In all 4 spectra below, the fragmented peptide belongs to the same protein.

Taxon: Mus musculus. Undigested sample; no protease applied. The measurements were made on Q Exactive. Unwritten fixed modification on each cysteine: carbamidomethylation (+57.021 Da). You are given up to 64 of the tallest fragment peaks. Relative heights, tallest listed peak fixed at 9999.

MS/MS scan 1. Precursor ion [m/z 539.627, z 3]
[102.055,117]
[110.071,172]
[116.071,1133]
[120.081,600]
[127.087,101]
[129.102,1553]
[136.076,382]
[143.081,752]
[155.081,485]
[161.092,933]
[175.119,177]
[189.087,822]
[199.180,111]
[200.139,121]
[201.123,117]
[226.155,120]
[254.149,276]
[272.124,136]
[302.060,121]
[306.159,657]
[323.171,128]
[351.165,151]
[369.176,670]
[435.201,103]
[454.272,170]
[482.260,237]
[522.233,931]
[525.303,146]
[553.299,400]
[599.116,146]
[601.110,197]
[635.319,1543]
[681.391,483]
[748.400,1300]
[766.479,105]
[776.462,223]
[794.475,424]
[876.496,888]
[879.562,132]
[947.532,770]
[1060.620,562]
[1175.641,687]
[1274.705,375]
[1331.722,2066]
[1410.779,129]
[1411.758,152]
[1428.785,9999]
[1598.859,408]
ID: STPGVDLAKILSEMR 99%
Ions assigned:
175.119	y1
306.159	y2
435.201	y3
522.233	y4
635.319	y5
748.400	y6
876.496	y7
947.532	y8
1060.620	y9
1175.641	y10
1274.705	y11
1331.722	y12
1428.785	y13
189.087	b2
1410.779	y13-H2O
1411.758	y13-NH3
161.092	a2
127.087	int(PG-CO)
155.081	int(PG)
200.139	int(AK)
201.123	int(LS)
254.149	int(PGV)
272.124	int(GVD)
369.176	int(PGVD)
482.260	int(PGVDL)
553.299	int(PGVDLA)
102.055	imm E

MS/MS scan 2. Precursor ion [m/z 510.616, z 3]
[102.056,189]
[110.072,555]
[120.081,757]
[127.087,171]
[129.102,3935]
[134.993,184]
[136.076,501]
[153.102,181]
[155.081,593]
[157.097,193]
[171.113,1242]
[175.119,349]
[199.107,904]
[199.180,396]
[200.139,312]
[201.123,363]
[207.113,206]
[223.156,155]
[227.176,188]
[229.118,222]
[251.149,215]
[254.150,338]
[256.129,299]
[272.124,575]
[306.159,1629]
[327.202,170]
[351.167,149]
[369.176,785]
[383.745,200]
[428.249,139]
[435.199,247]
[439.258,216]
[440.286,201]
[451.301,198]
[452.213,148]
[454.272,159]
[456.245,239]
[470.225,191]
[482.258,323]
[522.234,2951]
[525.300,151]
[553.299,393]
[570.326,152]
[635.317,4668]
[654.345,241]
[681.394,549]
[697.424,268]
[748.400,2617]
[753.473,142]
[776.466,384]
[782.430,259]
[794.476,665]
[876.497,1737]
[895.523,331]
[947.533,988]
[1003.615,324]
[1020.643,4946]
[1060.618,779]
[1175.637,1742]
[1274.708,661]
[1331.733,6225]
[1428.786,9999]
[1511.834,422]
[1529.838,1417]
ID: TPGVDLAKILSEMR 99%
Ions assigned:
175.119	y1
306.159	y2
435.199	y3
522.234	y4
635.317	y5
748.400	y6
876.497	y7
947.533	y8
1060.618	y9
1175.637	y10
1274.708	y11
1331.733	y12
1428.786	y13
199.107	b2
256.129	b3
470.225	b5
654.345	b7
895.523	b9
452.213	b5-H2O
439.258	b9-H2O²⁺
171.113	a2
1529.838	prec
127.087	int(PG-CO)
129.102	int(GV-CO)
155.081	int(PG)
157.097	int(GV)
199.180	int(IL-CO)
200.139	int(AK)
201.123	int(LS)
227.176	int(IL)
229.118	int(DL)
254.150	int(PGV)
272.124	int(GVD)
369.176	int(PGVD)
428.249	int(DLAK)
482.258	int(PGVDL)
553.299	int(PGVDLA)
102.056	imm E

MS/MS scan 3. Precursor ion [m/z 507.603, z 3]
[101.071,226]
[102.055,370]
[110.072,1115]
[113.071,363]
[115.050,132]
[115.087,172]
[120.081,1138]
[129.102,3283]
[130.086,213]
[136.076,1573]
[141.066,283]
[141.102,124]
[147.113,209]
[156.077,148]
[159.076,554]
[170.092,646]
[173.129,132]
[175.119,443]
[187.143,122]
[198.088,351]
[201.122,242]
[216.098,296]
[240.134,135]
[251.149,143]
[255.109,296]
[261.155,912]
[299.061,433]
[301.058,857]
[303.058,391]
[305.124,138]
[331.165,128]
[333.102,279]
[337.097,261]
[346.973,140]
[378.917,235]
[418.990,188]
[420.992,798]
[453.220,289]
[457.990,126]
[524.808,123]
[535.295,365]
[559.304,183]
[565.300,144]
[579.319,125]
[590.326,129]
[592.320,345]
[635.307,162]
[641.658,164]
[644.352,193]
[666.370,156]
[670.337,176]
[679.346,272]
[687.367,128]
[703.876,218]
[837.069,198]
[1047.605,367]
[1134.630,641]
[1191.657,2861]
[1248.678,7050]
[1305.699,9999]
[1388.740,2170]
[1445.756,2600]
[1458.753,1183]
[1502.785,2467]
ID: GGTGGGSVRIGSGGVFR 99%
Ions assigned:
175.119	y1
535.295	y5
679.346	y7
1047.605	y10
1134.630	y11
1191.657	y12
1248.678	y13
1305.699	y14
703.876	y15²⁺
115.050	b2
216.098	b3
559.304	y11-NH3²⁺
644.352	y14-H2O²⁺
1388.740	y15-H2O
1445.756	y16-H2O
198.088	b3-H2O
255.109	b4-H2O
141.066	int(GT-H2O)
159.076	int(GT)
120.081	imm F

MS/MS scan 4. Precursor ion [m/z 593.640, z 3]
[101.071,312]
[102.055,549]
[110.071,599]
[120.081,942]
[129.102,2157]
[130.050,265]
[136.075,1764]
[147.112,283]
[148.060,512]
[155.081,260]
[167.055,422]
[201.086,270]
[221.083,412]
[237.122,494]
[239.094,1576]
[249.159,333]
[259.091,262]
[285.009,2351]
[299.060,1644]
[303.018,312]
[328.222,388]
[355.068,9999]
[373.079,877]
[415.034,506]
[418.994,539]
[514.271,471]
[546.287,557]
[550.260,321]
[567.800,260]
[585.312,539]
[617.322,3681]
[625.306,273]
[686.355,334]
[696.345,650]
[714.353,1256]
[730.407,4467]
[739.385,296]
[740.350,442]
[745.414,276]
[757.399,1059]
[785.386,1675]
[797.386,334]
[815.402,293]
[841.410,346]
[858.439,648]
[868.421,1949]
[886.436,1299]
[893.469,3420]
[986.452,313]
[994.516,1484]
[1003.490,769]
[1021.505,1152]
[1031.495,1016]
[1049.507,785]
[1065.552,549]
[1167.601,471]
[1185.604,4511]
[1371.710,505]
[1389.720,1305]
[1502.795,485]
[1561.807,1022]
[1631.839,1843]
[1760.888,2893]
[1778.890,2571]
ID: NRKDAEATYLARIEE 99%
Ions assigned:
148.060	y1
546.287	y4
617.322	y5
730.407	y6
893.469	y7
994.516	y8
1065.552	y9
514.271	b4
585.312	b5
714.353	b6
785.386	b7
886.436	b8
1389.720	b12
1502.795	b13
1631.839	b14
130.050	y1-H2O
259.091	y2-H2O
696.345	b6-H2O
868.421	b8-H2O
1031.495	b9-H2O
1371.710	b12-H2O
686.355	b12-H2O²⁺
858.439	a8
1778.890	prec
201.086	int(AE)
102.055	imm E
136.075	imm Y

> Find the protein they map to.
Keratin, type I cytoskeletal 19 (Krt19, P19001).

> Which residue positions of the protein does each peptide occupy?
GGTGGGSVRIGSGGVFR (16-32), STPGVDLAKILSEMR (242-256), TPGVDLAKILSEMR (243-256), NRKDAEATYLARIEE (266-280).

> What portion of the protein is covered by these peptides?
47 of 403 residues; coverage 12%.